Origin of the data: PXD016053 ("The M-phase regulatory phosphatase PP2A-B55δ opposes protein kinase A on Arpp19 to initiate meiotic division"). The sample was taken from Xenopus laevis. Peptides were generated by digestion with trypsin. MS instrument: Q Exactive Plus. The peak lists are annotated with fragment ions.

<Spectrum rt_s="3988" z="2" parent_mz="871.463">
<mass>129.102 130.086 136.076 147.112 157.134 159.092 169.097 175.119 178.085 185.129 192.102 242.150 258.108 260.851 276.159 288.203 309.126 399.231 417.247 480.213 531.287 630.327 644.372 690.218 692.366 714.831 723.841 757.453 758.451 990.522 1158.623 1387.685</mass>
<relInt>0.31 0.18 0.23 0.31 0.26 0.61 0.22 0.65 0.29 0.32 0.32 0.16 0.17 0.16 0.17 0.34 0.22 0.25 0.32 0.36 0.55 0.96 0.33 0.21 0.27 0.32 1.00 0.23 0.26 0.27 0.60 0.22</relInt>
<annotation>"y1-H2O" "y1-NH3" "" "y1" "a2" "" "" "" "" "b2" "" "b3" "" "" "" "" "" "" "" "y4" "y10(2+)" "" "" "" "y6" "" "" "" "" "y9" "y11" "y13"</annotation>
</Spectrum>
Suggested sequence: AIGIDNPAAQVLVDMSK
Chance of being right: 0.99
Also possible: none
Elemental formula: C75H128N20O25S | Cleavages seen: 9 of 16 | From protein: T-complex protein 1 subunit beta (cct2.L, A0A1L8GYM0) | Protein positions: 73-89 | Species: Xenopus laevis